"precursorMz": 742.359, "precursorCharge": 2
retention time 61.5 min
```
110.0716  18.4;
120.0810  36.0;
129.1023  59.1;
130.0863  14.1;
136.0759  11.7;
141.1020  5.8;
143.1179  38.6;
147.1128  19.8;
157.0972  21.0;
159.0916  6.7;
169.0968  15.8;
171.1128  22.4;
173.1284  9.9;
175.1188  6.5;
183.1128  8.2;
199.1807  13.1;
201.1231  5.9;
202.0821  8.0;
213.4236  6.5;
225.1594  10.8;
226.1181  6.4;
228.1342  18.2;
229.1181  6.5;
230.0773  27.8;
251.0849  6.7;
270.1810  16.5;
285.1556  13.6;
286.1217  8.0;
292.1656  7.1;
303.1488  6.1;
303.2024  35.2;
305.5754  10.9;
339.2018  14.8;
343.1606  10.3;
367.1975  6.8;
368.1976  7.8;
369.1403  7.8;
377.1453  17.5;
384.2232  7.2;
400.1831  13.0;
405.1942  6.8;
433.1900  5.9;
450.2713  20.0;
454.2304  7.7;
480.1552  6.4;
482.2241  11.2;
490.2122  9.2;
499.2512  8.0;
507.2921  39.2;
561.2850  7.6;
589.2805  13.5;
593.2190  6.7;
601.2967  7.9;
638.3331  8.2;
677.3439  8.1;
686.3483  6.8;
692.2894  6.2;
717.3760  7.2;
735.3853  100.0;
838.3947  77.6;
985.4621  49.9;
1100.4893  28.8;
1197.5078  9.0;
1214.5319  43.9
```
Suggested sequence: VGINDFCPMGFGVK
ID confidence: very strong
PTMs: none | Formula: C67H102N16O18S2 | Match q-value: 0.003 | Protein: Biglycan (Bgn, P28653) | Species: Mus musculus | Observed mass: 1482.703 Da
Peak annotations: y1 = 147.1128; y3 = 303.2024; y4 = 450.2713; y5 = 507.2921; y6 = 638.3331; y7 = 735.3853; y7(2+) = 368.1976; y8 = 838.3947; y9 = 985.4621; y10 = 1100.4893; y11 = 1214.5319; b2 = 157.0972; b3 = 270.1810; b4 = 384.2232; b5 = 499.2512; y1-NH3 = 130.0863; y11-NH3 = 1197.5078; b4-NH3 = 367.1975; b5-NH3 = 482.2241; a2 = 129.1023; int. GI-CO = 143.1179; int. GI = 171.1128; int. ND-CO = 202.0821; int. IN = 228.1342; int. ND = 230.0773; int. FC = 251.0849; int. GIN = 285.1556; int. PMG = 286.1217; int. IND = 343.1606; int. NDF = 377.1453; int. GIND = 400.1831; int. PMGF = 433.1900; int. NDFC = 480.1552; int. PMGFG = 490.2122; int. PMGFGV = 589.2805; immonium F = 120.0810

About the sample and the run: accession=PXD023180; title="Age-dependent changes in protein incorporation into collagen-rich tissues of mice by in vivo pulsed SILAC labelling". Species of origin: Mus musculus. Bone/cartilage: DTT/IAA, 4 M GuHCl, trypsin; plasma and cryomilled skin: urea/SDS extraction, methanol/chloroform precipitation, trypsin; C18 SPE. Nano-LC (50 cm EASY-Spray, 60 min gradient) on Orbitrap Fusion Lumos or Q Exactive HF. Sample details: treatment: pulsed SILAC heavy lysine diet. Enzyme used for proteolysis: trypsin. Fragmentation was carried out by HCD.